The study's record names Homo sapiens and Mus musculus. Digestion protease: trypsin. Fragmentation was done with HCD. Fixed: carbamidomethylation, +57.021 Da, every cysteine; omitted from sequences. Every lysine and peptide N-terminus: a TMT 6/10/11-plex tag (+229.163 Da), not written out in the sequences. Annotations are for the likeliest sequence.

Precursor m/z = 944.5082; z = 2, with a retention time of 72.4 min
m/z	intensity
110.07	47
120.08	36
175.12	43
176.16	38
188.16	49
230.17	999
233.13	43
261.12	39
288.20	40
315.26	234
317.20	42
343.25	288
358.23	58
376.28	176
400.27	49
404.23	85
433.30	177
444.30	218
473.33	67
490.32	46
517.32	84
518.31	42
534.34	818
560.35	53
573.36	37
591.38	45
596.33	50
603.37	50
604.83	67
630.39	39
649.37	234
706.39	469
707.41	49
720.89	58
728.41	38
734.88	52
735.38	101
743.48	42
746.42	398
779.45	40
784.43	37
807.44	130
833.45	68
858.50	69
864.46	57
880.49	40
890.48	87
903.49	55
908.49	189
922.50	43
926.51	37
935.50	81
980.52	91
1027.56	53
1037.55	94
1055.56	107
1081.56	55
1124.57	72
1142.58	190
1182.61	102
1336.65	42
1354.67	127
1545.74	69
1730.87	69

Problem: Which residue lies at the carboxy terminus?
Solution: The residue is lysine (K).

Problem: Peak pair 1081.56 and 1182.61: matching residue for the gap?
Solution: Gap of 101.05 observed, consistent with residue mass 101.05 for threonine (T).

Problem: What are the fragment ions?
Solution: 376.28 y1 +K | 433.30 y2 +G | 534.34 y3 +T | 649.37 y4 +N(deam) | 746.42 y5 +P | 833.45 y6 +S | 980.52 y7 +F | 1081.56 y8 +T | 1182.61 y9 +T | 1545.74 y12 +TFD | 343.25 b1 +L | 444.30 b2 +T | 591.38 b3 +F | 706.39 b4 +D | 807.44 b5 +T | 908.49 b6 +T | 1055.56 b7 +F | 1142.58 b8 +S | 1354.67 b10 +PN(deam) | 517.32 y3-NH3 | 728.41 y5-H2O | 573.36 b3-H2O | 890.48 b6-H2O | 1037.55 b7-H2O | 1124.57 b8-H2O | 1336.65 b10-H2O | 315.26 a1 | 779.45 a5 | 880.49 a6 | 935.50 parent-H2O 2+ | 120.08 Imm-F | 230.17 whole tag

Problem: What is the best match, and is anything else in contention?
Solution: LTFDTTFSPN(deam)TGK [secure, 99%]

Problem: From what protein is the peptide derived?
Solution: Non-selective voltage-gated ion channel VDAC2 (VDAC2, P45880, Homo sapiens), residues 108 to 120 (not unique: other genes encoding it, 1).